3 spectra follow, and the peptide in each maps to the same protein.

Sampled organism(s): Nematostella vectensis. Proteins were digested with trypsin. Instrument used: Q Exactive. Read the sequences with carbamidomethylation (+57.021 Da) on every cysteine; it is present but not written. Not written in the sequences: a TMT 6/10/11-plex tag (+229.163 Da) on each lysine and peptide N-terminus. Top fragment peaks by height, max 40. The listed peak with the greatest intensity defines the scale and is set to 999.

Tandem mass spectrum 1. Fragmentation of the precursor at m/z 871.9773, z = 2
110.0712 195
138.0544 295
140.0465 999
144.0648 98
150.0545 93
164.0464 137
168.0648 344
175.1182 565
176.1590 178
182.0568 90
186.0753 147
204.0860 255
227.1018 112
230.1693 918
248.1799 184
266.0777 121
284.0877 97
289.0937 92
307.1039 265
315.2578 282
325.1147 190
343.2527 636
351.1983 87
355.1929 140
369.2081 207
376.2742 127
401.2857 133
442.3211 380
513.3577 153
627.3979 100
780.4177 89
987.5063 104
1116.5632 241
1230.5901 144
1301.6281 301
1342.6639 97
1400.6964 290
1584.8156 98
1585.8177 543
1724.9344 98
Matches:
- LVANEDTGSPELLR: 0.99
Assignments:
110.0712 195 ?
138.0544 295 ?
140.0465 999 ?
144.0648 98 ?
150.0545 93 ?
164.0464 137 ?
168.0648 344 ?
175.1182 565 y_1
176.1590 178 ?
182.0568 90 ?
186.0753 147 ?
204.0860 255 ?
227.1018 112 ?
230.1693 918 intact tag
248.1799 184 ?
266.0777 121 ?
284.0877 97 ?
289.0937 92 ?
307.1039 265 ?
315.2578 282 a_1
325.1147 190 ?
343.2527 636 b_1
351.1983 87 ?
355.1929 140 ?
369.2081 207 ?
376.2742 127 ?
401.2857 133 y_3
442.3211 380 b_2
513.3577 153 b_3
627.3979 100 b_4
780.4177 89 ?
987.5063 104 y_9
1116.5632 241 b_9
1230.5901 144 y_11
1301.6281 301 y_12
1342.6639 97 b_11
1400.6964 290 y_13
1584.8156 98 ?
1585.8177 543 ?
1724.9344 98 ?

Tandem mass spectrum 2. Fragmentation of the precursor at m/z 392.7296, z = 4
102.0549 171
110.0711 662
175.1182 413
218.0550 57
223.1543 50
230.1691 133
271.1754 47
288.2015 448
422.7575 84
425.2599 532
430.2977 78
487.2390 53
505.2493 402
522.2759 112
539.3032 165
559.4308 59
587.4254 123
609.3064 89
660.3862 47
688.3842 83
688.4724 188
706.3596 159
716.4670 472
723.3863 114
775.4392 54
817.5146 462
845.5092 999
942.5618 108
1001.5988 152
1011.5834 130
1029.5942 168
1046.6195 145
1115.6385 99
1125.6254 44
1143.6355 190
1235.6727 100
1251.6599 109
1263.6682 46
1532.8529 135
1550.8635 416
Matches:
- KEEPSNHIR: 0.99
Assignments:
102.0549 171 Imm-E
110.0711 662 Imm-H
175.1182 413 y_1
218.0550 57 ?
223.1543 50 ?
230.1691 133 intact tag
271.1754 47 y_2-NH3
288.2015 448 y_2
422.7575 84 ?
425.2599 532 y_3
430.2977 78 ?
487.2390 53 ?
505.2493 402 ?
522.2759 112 y_4-NH3
539.3032 165 y_4
559.4308 59 a_1
587.4254 123 b_1
609.3064 89 y_5-NH3
660.3862 47 ?
688.3842 83 b_8-H2O^2
688.4724 188 a_2
706.3596 159 y_6-NH3
716.4670 472 b_2
723.3863 114 y_6
775.4392 54 ?
817.5146 462 a_3
845.5092 999 b_3
942.5618 108 b_4
1001.5988 152 a_5
1011.5834 130 b_5-H2O
1029.5942 168 b_5
1046.6195 145 ?
1115.6385 99 a_6
1125.6254 44 b_6-H2O
1143.6355 190 b_6
1235.6727 100 ?
1251.6599 109 ?
1263.6682 46 b_7-NH3
1532.8529 135 ?
1550.8635 416 ?

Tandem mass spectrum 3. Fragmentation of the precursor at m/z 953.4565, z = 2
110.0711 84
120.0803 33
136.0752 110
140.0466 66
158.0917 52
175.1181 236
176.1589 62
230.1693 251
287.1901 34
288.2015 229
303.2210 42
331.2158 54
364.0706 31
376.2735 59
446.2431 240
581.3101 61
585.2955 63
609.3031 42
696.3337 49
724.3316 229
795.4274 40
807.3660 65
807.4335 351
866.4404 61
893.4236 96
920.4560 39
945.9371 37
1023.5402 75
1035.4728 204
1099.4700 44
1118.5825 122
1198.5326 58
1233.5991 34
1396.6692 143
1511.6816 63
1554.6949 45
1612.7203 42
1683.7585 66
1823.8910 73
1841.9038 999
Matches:
- TDYDM(+15.99)IDYLNELR: 0.99
Assignments:
110.0711 84 ?
120.0803 33 ?
136.0752 110 Imm-Y
140.0466 66 ?
158.0917 52 y_1-NH3
175.1181 236 y_1
176.1589 62 ?
230.1693 251 intact tag
287.1901 34 ?
288.2015 229 y_2
303.2210 42 a_1
331.2158 54 b_1
364.0706 31 ?
376.2735 59 ?
446.2431 240 b_2
581.3101 61 a_3
585.2955 63 ?
609.3031 42 b_3
696.3337 49 a_4
724.3316 229 b_4
795.4274 40 ?
807.3660 65 b_5-CH4SO
807.4335 351 y_6
866.4404 61 ?
893.4236 96 ?
920.4560 39 b_6-CH4SO
945.9371 37 ?
1023.5402 75 ?
1035.4728 204 b_7-CH4SO
1099.4700 44 b_7
1118.5825 122 y_9-CH4SO
1198.5326 58 b_8-CH4SO
1233.5991 34 y_10-CH4SO
1396.6692 143 y_11-CH4SO
1511.6816 63 ?
1554.6949 45 ?
1612.7203 42 ?
1683.7585 66 ?
1823.8910 73 ?
1841.9038 999 ?

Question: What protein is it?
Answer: Importin N-terminal domain-containing protein (NEMVEDRAFT_v1g182805, A7RWP4).

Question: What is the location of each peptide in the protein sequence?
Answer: LVANEDTGSPELLR (133-146), KEEPSNHIR (182-190), TDYDMIDYLNELR (750-762).

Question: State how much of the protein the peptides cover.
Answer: Residue count: 36 covered of 875 total (4%).